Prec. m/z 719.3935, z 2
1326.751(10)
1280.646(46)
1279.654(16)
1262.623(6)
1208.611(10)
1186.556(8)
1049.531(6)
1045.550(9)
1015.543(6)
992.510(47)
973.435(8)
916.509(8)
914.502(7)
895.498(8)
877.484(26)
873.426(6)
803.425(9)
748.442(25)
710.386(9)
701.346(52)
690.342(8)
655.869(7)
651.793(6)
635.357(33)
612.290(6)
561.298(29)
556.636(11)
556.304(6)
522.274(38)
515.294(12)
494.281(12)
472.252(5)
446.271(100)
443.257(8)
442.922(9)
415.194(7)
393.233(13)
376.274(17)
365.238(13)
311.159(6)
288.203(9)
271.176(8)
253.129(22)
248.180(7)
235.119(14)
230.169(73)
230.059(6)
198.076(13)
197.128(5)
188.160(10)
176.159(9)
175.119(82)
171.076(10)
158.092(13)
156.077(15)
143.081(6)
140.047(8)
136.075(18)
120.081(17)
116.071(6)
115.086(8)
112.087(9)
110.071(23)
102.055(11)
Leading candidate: [TMT6plex]-YEILEDGTLR (confident, 99%)
Chemical formula: C61[13C]4H105N14[15N]O21; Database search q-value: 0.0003; Neutral mass: 1436.772 Da; Order taken from the database: none
Assigned peaks: 446.271 (y4), 175.119 (y1), 230.169 (whole tag), 992.510 (b6), 522.274 (b2), 635.357 (b3), 561.298 (y5), 877.484 (b5), 748.442 (b4), 136.075 (immonium Y), 365.238 (a1), 158.092 (y1-NH3), 393.233 (b1), 494.281 (a2), 102.055 (immonium E), 112.087 (immonium R-NH3), 288.203 (y2), 803.425 (y7), 1045.550 (y9), 710.386 (precursor-H2O++), 916.509 (y8), 690.342 (y6), 271.176 (y2-NH3), 1049.531 (b7)

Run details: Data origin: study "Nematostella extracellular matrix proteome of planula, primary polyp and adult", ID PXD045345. Source species: Nematostella vectensis. Recorded for this sample: material: decellularized mesoglea (extracellular matrix). Digest: trypsin. MS/MS acquired on Q Exactive.